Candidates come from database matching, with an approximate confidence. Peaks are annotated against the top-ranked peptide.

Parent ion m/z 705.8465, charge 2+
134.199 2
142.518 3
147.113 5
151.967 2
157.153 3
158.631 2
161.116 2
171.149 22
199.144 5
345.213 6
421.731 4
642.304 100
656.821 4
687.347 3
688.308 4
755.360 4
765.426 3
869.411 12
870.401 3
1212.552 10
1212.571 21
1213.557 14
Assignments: y1 147.113; a2 171.149; b2 199.144; y3 345.213; y8 869.411; y11 1212.552; y11 M+1 1213.557
First choice: VVDDINHDGTPTK [fairly confident, 90%]
Modified residues: none; Formula: C59H95N17O23; Cleavages seen: 4 of 12; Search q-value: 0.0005; Protein: Phospholipase B-like (LOC113499113, A0A7E5W3S0); Position in protein: 246-258; Observed mass: 1409.678 Da

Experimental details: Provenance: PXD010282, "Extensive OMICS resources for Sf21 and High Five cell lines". Species in the dataset: Spodoptera frugiperda and Trichoplusia ni. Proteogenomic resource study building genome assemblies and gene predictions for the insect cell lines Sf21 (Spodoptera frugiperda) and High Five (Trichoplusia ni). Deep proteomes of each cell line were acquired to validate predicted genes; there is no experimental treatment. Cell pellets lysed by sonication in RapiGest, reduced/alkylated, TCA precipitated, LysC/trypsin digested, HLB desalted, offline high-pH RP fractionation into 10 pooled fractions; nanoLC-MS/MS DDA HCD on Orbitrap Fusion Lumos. Sample conditions: strain: High Five; material: cells; extract: tryptic peptides, high pH reversed-phase prefractionated; method: MaxQuant Andromeda peak list, HCD FTMS. The peptides result from digestion with trypsin. Peaks come from MaxQuant's processed lists, in which most multiply charged fragments are given as 1+.